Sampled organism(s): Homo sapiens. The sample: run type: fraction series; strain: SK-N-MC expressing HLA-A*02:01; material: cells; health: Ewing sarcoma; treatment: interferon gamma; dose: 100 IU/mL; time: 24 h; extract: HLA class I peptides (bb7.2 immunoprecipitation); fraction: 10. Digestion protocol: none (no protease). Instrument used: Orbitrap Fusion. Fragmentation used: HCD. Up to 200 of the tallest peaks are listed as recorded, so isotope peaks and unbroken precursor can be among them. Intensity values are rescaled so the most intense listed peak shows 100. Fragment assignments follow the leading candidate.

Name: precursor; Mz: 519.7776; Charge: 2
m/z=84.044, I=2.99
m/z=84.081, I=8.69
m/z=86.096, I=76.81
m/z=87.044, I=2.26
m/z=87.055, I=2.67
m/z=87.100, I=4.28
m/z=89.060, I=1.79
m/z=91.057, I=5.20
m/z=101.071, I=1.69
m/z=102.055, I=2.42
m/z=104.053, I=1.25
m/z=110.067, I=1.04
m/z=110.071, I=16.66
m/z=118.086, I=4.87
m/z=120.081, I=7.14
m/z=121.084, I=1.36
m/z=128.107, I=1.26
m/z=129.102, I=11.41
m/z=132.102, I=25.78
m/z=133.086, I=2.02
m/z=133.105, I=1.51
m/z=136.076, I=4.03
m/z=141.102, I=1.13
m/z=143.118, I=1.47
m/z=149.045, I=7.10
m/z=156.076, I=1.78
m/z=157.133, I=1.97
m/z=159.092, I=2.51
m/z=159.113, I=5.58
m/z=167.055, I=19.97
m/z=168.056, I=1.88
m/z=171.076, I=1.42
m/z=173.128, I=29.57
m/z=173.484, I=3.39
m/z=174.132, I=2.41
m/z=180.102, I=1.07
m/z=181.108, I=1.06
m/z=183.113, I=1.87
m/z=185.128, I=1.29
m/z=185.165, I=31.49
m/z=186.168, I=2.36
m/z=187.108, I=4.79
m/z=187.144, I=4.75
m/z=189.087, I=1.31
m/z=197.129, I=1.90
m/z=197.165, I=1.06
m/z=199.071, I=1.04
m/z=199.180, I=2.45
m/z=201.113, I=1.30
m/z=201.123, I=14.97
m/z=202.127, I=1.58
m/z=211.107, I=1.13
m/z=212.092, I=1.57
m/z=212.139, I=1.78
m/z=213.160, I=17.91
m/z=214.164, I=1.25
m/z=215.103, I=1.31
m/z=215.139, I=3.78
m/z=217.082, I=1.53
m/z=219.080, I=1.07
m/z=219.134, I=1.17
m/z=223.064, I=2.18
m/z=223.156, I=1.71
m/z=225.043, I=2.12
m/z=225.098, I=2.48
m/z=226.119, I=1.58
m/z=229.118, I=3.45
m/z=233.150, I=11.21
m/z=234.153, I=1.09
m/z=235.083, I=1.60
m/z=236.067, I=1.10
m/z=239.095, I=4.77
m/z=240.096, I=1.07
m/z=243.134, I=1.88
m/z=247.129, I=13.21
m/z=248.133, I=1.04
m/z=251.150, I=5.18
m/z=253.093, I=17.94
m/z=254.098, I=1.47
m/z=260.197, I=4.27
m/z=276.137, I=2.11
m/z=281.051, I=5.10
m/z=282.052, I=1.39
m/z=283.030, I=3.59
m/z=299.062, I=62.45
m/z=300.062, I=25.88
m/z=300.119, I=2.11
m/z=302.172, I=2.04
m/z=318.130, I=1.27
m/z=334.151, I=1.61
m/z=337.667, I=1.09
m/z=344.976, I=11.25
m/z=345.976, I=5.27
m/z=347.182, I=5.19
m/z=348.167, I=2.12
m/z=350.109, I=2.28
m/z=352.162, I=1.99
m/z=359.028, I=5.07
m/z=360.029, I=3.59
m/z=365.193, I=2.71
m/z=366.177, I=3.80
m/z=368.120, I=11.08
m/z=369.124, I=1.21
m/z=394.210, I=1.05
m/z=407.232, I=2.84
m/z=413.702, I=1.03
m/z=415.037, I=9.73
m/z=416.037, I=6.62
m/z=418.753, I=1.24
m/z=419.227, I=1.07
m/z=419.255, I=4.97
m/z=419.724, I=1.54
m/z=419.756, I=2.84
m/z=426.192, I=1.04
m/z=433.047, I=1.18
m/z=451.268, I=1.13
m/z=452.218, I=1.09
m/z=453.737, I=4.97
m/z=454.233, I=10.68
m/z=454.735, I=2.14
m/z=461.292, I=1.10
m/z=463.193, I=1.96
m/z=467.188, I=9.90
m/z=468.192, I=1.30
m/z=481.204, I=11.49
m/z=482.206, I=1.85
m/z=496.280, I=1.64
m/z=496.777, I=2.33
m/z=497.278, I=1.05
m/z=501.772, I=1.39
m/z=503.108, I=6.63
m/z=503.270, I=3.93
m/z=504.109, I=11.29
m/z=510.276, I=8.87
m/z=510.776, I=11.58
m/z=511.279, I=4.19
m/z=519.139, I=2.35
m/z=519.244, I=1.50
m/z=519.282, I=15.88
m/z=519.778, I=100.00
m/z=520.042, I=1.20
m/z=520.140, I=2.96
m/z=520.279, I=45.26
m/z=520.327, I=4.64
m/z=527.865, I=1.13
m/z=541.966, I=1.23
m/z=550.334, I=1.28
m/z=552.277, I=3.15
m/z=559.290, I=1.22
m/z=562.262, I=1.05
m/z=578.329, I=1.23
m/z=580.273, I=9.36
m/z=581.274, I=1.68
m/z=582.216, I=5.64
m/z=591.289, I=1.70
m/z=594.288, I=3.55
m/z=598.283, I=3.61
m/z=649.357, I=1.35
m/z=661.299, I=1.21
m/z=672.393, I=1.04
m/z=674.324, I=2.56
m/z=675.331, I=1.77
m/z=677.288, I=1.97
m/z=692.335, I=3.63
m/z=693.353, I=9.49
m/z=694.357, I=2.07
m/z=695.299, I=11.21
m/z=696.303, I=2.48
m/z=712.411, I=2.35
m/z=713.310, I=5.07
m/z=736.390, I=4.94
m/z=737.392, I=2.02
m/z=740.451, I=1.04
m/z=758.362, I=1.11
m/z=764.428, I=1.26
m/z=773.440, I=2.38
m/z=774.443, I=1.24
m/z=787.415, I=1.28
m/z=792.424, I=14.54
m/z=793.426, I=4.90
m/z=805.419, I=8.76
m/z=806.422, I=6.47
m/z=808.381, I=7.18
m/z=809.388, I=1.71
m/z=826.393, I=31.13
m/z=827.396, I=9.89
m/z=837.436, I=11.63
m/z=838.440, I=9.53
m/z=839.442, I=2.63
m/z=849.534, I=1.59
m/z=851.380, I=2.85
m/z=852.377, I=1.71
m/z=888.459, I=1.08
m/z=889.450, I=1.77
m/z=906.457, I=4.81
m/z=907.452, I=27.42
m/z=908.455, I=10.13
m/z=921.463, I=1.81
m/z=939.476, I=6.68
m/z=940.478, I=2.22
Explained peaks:
y1	132.102
y2	247.129
y5	598.283
y6	713.310
y7	826.393
y7²⁺	413.702
y8	939.476
b2	213.160
b5	578.329
b6	693.353
b6²⁺	347.182
b7	792.424
b8	907.452
b8²⁺	454.233
y2-H2O	229.118
y5-H2O	580.273
y6-H2O	695.299
y7-H2O	808.381
y8-H2O	921.463
a2	185.165
a5	550.334
a7	764.428
parent-H2O²⁺	510.776
parent²⁺	519.778
int(DV-CO)	187.108
int(DV)	215.103
int(DH-CO)	225.098
int(DH)	253.093
int(HDV)	352.162
int(IDH)	366.177
int(DHD)	368.120
int(DHDV)	467.188
int(IDHD)	481.204
imm L/I	86.096
imm H	110.071
imm L/I isotope	87.100
y1 isotope	133.105
a2 isotope	186.168
b2 isotope	214.164
y2 isotope	248.133
int(DH) isotope	254.098
int(DHD) isotope	369.124
b8²⁺ isotope	454.735
int(DHDV) isotope	468.192
int(IDHD) isotope	482.206
parent-H2O²⁺ isotope	511.279
parent²⁺ isotope	520.279
y5-H2O isotope	581.274
b6 isotope	694.357
y6-H2O isotope	696.303
b7 isotope	793.426
y7-H2O isotope	809.388
y7 isotope	827.396
b8 isotope	908.455
y8 isotope	940.478
Likeliest peptide: VLIDHDVDL (almost certain)
Modifications: none | Error: +1.3 ppm | Residues whose order the peaks leave open: none